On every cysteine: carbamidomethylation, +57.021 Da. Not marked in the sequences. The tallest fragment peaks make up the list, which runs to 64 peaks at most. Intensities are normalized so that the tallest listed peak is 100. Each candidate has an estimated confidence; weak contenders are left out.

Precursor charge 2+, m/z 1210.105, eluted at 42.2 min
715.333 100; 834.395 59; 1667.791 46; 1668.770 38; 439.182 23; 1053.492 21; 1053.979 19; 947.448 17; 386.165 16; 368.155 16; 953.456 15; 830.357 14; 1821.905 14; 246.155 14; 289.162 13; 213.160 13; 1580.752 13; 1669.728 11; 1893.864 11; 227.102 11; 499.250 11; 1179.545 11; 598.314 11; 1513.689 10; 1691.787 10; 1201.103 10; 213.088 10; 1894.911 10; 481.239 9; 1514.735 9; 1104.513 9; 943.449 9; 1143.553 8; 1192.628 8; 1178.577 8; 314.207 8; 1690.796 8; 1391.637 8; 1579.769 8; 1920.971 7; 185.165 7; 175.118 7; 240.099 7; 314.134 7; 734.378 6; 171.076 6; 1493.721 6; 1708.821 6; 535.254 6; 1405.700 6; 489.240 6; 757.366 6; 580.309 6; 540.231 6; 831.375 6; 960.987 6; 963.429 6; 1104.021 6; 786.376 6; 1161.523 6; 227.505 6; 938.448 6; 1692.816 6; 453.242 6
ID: EQQIVIQSSGGLSKDDIEN[Deamidated]MVK (80%); or anything else (20%)
Precursor neutral mass: 2418.195 Da
Explained peaks:
734.38 y(6)+
1179.55 y(10)+
1493.72 y(14)+
1580.75 y(15)+
1708.82 y(16)+
1821.91 y(17)+
1920.97 y(18)+
960.99 y(18)++
386.17 b(3)+
499.25 b(4)+
598.31 b(5)+
1161.52 y(10)-H2O+
1690.80 y(16)-H2O+
1691.79 y(16)-NH3+
240.10 b(2)-H2O+
368.16 b(3)-H2O+
481.24 b(4)-H2O+
580.31 b(5)-H2O+
1667.79 b(16)-H2O+
1201.10 prec-H2O++

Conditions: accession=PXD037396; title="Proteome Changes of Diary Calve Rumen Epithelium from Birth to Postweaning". Sampled organism(s): Bos taurus. Conditions of this sample: strain: Holstein; material: rumen epithelium. Cleaved with trypsin. Mass spectrometer Q Exactive HF, fragmentation HCD.